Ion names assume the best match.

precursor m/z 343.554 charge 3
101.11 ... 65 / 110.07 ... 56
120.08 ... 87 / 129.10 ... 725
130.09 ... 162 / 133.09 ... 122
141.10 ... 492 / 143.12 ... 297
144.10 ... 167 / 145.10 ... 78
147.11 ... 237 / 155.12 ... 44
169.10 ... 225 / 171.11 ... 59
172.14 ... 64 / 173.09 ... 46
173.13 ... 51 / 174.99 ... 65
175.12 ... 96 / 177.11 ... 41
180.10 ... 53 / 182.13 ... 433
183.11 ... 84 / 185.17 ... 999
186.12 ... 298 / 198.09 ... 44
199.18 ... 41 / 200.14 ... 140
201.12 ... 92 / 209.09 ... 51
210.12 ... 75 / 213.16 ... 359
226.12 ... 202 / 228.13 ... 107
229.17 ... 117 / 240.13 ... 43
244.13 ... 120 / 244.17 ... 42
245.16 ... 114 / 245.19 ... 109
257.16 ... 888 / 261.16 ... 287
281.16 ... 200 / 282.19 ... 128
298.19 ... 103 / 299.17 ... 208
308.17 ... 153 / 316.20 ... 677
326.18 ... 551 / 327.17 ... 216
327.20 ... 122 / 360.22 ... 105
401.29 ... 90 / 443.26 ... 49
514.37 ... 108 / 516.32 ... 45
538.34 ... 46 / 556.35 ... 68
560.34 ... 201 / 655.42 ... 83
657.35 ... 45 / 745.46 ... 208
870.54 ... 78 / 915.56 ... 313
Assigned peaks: 147.11 -> y1; 261.16 -> y2; 360.22 -> y3; 560.34 -> y5; 745.46 -> y6; 915.56 -> y8; 171.11 -> b2; 556.35 -> b5; 129.10 -> y1-H2O; 130.09 -> y1-NH3; 244.13 -> y2-NH3; 538.34 -> b5-H2O; 143.12 -> a2; 101.11 -> imm K
Best hit: LGLK[Carbamidomethyl]SLVNK
Posterior probability: 0.90
Modifications: carbamidomethylation on K4 | Elemental formula: C46H85N13O13 | Calculated monoisotopic mass: 1027.6390 Da | Explained intensity: 25% | Bonds covered: 8 of 8 | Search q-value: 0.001 | Species: Mus musculus | Residues the ladder does not order: none

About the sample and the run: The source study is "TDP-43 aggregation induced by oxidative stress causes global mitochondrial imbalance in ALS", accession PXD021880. The material is from Mus musculus. The peptides result from digestion with trypsin. Spectrometer: Q Exactive HF. The software merged each recognised isotope cluster into one peak at charge 1.